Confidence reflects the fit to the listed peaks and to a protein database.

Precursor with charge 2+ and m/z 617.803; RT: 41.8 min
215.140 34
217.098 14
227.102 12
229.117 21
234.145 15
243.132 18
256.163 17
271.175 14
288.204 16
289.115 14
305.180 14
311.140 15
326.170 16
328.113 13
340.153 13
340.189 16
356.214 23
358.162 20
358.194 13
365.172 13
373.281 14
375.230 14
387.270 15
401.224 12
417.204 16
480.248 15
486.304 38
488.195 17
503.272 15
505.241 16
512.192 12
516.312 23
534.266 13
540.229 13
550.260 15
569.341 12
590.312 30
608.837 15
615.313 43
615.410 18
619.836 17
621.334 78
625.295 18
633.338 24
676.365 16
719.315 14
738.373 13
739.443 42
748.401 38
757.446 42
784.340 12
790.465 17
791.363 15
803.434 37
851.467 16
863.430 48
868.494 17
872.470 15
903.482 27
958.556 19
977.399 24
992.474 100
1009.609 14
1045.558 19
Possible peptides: {"EIEDTMEIVR": "very high, 98%"}
Modifications: none; Intensity explained: 20%; Observed mass: 1233.591 Da
Interpreted peaks:
m/z 215.140: a2
m/z 243.132: b2
m/z 387.270: y3
m/z 516.312: y4
m/z 748.401: y6
m/z 863.430: y7
m/z 992.474: y8

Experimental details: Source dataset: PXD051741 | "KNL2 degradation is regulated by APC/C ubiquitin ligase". Sample species: Arabidopsis thaliana. Experimental condition: extract: IgG bead affinity purification, in-gel tryptic digest. Protein digestion was performed with trypsin. Measurements were performed with maXis as the instrument.